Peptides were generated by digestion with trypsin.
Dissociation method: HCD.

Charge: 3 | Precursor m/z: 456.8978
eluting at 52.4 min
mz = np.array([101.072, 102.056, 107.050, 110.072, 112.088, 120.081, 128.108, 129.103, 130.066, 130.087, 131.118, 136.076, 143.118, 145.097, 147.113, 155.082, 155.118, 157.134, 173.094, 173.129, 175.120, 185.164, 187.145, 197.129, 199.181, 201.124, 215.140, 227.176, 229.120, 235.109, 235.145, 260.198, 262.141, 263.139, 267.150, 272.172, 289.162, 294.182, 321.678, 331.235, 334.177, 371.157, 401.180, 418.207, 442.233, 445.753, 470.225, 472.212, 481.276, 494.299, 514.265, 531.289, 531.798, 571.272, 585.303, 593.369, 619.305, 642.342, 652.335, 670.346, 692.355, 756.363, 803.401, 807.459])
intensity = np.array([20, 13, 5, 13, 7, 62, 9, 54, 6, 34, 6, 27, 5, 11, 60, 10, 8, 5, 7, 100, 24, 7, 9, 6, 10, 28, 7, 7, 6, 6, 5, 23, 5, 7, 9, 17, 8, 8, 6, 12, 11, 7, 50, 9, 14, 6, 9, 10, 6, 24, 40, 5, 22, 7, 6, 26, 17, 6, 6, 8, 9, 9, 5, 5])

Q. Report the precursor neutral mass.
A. M = (m/z − 1.00728) × 3 = 1367.672 Da.

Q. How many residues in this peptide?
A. Peptide length = 11 residues.

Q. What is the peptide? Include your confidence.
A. {"REDIVDTM(ox)VFK": 0.95}

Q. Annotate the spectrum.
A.
* 102.056 = imm E
* 112.088 = imm R-NH3
* 120.081 = imm F
* 129.103 = y1-H2O
* 130.087 = y1-NH3
* 147.113 = y1
* 197.129 = y3++
* 294.182 = y2
* 401.180 = b3
* 514.265 = b4
* 756.363 = y6

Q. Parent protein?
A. Ataxin-2-like protein (ATXN2L, Q8WWM7), residues 176 to 186.